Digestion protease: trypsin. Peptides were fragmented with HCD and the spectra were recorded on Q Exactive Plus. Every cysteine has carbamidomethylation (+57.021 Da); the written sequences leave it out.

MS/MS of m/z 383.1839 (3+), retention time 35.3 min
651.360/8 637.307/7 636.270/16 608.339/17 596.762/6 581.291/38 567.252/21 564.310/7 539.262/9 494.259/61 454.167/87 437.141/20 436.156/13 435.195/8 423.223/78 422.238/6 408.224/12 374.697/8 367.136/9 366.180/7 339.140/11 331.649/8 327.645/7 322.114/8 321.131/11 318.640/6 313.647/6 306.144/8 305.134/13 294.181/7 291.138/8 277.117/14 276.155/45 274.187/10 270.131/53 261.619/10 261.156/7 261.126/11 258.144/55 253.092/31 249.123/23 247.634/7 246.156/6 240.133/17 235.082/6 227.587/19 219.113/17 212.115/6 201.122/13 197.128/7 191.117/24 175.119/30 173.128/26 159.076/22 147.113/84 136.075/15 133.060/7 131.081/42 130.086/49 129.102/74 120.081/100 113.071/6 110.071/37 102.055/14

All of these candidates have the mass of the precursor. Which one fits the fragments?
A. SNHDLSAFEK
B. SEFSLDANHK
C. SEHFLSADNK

The answer is A.

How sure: 0.99
Fragment ions:
| m/z | ion |
|---|---|
| 102.055 | E immonium |
| 110.071 | H immonium |
| 120.081 | F immonium |
| 129.102 | y1-H2O |
| 130.086 | y1-NH3 |
| 131.081 | int SA-CO |
| 147.113 | y1 |
| 159.076 | int SA |
| 173.128 | int LS-CO |
| 191.117 | int AF-CO |
| 201.122 | int LS |
| 212.115 | y3^2 |
| 219.113 | int AF |
| 227.587 | b4^2 |
| 247.634 | y4^2 |
| 249.123 | int FE-CO |
| 253.092 | int HD |
| 258.144 | y2-H2O |
| 276.155 | y2 |
| 277.117 | int FE |
| 306.144 | int SAF |
| 318.640 | b6-H2O^2 |
| 321.131 | b3-H2O |
| 322.114 | b3-NH3 |
| 327.645 | b6^2 |
| 339.140 | b3 |
| 367.136 | int NHD |
| 423.223 | y3 |
| 436.156 | b4-H2O |
| 437.141 | b4-NH3 |
| 454.167 | b4 |
| 494.259 | y4 |
| 567.252 | b5 |
| 581.291 | y5 |
| 636.270 | b6-H2O |